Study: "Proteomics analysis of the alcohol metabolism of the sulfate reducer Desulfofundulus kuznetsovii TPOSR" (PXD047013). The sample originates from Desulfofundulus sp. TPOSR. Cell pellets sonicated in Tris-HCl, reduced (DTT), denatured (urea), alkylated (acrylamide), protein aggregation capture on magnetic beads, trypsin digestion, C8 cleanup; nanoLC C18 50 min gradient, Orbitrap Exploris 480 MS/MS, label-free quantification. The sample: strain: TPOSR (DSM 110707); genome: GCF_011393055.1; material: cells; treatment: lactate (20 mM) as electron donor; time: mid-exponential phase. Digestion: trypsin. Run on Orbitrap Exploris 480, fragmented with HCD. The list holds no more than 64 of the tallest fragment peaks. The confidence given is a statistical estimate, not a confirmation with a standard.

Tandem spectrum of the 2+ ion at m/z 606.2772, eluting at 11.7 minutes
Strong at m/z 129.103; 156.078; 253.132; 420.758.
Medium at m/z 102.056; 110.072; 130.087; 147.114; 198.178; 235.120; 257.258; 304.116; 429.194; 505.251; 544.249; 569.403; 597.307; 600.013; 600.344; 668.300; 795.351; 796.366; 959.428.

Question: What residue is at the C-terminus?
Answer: Histidine [H].

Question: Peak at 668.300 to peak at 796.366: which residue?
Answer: The interval measures 128.066 and matches glutamine (Q), residue mass 128.059.

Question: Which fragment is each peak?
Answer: 156.078 -> y1 +H | 253.132 -> y2 +P | 795.351 -> y6 | 505.251 -> y8++ +TI | 304.116 -> b3 +SDT | 668.300 -> b6 +INH | 796.366 -> b7 +Q | 959.428 -> b8 +Y | 235.120 -> y2-H2O | 429.194 -> internal-HQY | 110.072 -> H immonium

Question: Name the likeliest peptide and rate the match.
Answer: SDTINHQYPH
Assignment confidence: almost certain